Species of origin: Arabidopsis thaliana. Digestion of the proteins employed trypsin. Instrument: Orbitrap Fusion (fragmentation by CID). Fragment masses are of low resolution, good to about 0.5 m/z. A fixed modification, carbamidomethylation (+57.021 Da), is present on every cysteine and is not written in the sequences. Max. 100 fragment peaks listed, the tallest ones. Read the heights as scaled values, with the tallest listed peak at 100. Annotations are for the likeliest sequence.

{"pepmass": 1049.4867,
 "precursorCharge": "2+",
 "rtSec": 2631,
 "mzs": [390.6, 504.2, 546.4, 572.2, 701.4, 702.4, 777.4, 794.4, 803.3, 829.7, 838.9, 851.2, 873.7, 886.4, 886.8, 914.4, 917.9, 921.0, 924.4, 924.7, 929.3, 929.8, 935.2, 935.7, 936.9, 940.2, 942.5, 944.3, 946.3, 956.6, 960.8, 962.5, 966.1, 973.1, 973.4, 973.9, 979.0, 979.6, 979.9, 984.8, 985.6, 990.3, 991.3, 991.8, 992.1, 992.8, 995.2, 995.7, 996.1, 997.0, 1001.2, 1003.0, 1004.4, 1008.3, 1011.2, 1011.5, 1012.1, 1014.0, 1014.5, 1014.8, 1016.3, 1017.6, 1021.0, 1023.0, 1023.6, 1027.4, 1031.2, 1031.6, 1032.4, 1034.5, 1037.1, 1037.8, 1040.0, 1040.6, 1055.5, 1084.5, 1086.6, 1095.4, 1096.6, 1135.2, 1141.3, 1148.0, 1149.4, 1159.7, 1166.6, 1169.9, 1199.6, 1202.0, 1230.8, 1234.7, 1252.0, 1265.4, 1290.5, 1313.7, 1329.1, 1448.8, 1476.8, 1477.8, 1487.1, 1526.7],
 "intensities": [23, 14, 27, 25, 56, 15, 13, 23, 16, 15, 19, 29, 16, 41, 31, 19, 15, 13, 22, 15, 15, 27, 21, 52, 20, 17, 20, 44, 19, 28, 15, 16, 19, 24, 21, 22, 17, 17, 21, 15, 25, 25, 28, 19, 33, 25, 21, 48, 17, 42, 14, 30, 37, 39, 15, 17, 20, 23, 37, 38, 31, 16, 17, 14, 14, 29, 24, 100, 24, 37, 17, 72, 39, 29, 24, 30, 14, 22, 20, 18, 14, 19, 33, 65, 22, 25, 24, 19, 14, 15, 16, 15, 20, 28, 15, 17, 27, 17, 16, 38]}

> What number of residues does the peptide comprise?
Peptide length = 18 residues.

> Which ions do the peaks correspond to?
572.2: y4 | 701.4: y5 +E | 886.4: y7 +GK | 985.6: y8 +V | 1084.5: y9 +V | 1199.6: y10 +D | 1313.7: y11 +N | 1476.8: y12 +Y | 924.7: y16(2+) | 1014.5: b9 | 1526.7: b14 | 1040.0: precursor-H2O(2+) | 702.4: y5 13C | 1477.8: y12 13C

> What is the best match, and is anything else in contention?
SYNGAEYNDVVGKEPNWR
Probability: 99%
Also possible: nothing close